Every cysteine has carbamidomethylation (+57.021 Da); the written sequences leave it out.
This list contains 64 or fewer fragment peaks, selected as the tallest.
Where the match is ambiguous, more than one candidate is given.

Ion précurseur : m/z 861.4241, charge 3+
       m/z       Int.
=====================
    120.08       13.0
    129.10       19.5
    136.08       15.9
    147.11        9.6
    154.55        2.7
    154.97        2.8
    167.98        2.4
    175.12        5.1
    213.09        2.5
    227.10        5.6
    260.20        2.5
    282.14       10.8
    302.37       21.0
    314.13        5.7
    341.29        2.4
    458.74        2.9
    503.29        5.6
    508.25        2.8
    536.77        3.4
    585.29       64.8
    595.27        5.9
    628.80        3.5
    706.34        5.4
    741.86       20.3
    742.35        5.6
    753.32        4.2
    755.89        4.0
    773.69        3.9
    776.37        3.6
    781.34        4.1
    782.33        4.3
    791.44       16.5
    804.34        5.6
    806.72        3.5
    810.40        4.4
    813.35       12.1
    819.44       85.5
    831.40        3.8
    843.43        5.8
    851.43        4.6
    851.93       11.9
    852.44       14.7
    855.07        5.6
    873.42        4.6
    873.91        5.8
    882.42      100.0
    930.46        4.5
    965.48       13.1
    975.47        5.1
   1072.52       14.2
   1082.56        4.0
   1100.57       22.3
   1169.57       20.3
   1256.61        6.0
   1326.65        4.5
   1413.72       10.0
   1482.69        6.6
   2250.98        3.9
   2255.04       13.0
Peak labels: 175.12: y1, 503.29: y4, 975.47: y8, 1072.52: y9, 536.77: y9^2+, 1169.57: y10, 585.29: y10^2+, 1256.61: y11, 628.80: y11^2+, 1482.69: y13, 741.86: y13^2+, 882.42: y16^2+, 706.34: b6, 819.44: b7, 458.74: b8^2+, 1100.57: b10, 1326.65: b12, 1413.72: b13, 755.89: b14^2+, 776.37: y14-18^2+, 873.42: y16-18^2+, 873.91: y16-17^2+, 930.46: y17-17^2+, 1082.56: b10-18, 852.44: b16-18^2+, 791.44: a7, 227.10: internal PE, 282.14: internal PPS, 314.13: internal SPE, 595.27: internal PPSPES, 120.08: imm F
Putative IDs:
* SRSDLFLPPSPESPPNWGDNLTR: 0.90
Modified residues: none | Calculated monoisotopic mass: 2581.2561 Da | Precursor mass error: -2.2 ppm | Matched intensity: 71% | Backbone bonds with an ion: 10 of 22 | Organism: Homo sapiens | Observed mass: 2581.250 Da

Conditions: Organism of origin: Homo sapiens. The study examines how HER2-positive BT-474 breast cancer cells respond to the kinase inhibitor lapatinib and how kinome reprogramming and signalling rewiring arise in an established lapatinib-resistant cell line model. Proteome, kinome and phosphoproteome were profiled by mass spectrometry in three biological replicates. Recorded for this sample: material: cultured breast cancer cells; fraction: 01. The proteins were cleaved with trypsin. Fragmentation type: HCD.